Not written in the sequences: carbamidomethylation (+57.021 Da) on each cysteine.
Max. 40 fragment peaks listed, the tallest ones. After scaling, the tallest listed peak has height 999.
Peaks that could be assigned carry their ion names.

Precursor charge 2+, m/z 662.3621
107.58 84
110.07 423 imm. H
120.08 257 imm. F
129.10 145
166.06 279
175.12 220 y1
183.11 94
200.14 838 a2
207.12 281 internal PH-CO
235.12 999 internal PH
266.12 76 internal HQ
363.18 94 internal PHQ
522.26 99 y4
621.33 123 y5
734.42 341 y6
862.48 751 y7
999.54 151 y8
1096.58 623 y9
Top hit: NLPHQLVEAFR
Match confidence: 99%
Error: +0.1 ppm; Matched intensity: 90%; Backbone bonds with an ion: 7 of 10; Residues the ladder does not order: N1-L2, E8-F10

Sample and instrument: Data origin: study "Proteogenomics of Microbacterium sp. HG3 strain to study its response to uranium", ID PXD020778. In terms of species, the sample is from Microbacterium sp. Experimental condition: strain: HG3. The peptides result from digestion with trypsin. Spectrometer: Q Exactive HF.